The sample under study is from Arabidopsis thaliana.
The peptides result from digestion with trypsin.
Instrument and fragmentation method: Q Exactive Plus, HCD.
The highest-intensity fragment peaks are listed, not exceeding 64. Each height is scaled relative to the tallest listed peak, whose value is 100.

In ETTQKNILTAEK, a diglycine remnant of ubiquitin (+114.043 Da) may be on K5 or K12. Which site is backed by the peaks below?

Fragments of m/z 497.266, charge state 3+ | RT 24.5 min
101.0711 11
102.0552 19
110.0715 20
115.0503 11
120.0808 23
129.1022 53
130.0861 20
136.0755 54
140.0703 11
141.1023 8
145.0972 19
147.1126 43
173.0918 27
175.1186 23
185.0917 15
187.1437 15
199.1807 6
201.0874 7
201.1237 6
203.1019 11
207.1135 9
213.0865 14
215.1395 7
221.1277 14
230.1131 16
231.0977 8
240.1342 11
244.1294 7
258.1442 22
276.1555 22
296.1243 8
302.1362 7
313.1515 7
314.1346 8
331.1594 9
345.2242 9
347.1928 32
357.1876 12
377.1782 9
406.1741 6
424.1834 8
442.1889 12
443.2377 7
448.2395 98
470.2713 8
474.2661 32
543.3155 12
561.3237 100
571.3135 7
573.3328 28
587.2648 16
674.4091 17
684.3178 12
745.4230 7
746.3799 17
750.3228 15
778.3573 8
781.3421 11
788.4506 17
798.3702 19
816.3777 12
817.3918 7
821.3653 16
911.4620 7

The peptide is ETTQK[GG]NILTAEK; the site is K5. Agreement with y1+ at 147.1126, y4+ at 448.2395 and y5+ at 561.3237 is found for K5 but not for K12.

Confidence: 0.99
Annotated peaks:
m/z 101.0711: imm. Q
m/z 102.0552: a1+
m/z 129.1022: y1-H2O+
m/z 130.0861: y1-NH3+
m/z 145.0972: int(TA-CO)
m/z 147.1126: y1+
m/z 173.0918: int(TA)
m/z 187.1437: int(LT-CO)
m/z 201.0874: int(AE)
m/z 203.1019: a2+
m/z 213.0865: b2-H2O+
m/z 215.1395: int(LT)
m/z 230.1131: int(TQ)
m/z 231.0977: b2+
m/z 258.1442: y2-H2O+
m/z 276.1555: y2+
m/z 302.1362: int(TAE)
m/z 313.1515: int(TTQ-H2O)
m/z 314.1346: b3-H2O+
m/z 331.1594: int(TTQ)
m/z 347.1928: y3+
m/z 357.1876: int(K[GG]N)
m/z 442.1889: b4-H2O+
m/z 448.2395: y4+
m/z 470.2713: int(K[GG]NI)
m/z 543.3155: y5-H2O+
m/z 561.3237: y5+
m/z 571.3135: y9-NH3++
m/z 674.4091: y6+
m/z 788.4506: y7+
m/z 798.3702: b6-H2O+
m/z 816.3777: b6+
m/z 911.4620: b7-H2O+